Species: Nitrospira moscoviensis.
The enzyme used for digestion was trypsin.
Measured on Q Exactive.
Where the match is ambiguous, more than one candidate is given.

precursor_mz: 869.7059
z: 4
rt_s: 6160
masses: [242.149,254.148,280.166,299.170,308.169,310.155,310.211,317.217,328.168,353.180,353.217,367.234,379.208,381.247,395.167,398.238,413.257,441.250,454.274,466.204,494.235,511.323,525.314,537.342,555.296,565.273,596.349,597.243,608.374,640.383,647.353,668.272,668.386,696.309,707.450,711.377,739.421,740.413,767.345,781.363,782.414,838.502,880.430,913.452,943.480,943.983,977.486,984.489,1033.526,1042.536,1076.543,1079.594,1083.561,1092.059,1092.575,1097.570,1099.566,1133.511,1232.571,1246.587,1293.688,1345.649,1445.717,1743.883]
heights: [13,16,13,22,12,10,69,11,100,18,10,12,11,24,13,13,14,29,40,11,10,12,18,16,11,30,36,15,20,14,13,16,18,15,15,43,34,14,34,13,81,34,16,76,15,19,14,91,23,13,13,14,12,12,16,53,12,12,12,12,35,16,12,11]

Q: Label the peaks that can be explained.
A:
* 317.217 = y3
* 454.274 = y4
* 525.314 = y5
* 596.349 = y6
* 711.377 = y7
* 782.414 = y8
* 913.452 = y9
* 984.489 = y10
* 1097.570 = y11
* 1293.688 = y13
* 647.353 = y13++
* 328.168 = b3
* 441.250 = b4
* 555.296 = b6
* 668.386 = b7
* 739.421 = b8
* 943.480 = b17++
* 1042.536 = b19++
* 1092.059 = b20++
* 310.155 = b3-H2O
* 1033.526 = b19-H2O++
* 1083.561 = b20-NH3++
* 413.257 = a4
* 640.383 = a7
* 242.149 = LQ internal
* 299.170 = GGLA internal
* 308.169 = AHV internal
* 310.211 = PVL internal
* 367.234 = PVLG internal
* 379.208 = AAHV internal
* 381.247 = PVIA internal
* 395.167 = DAAH internal
* 943.983 = b17++ isotope

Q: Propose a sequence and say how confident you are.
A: MPVLGGLAVLQEMNERFPTVPVIAMADAAHVAK
Match confidence: very high
Alternatives: none

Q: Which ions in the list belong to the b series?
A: b3, b4, b6, b7, b8, b17, b19 and b20.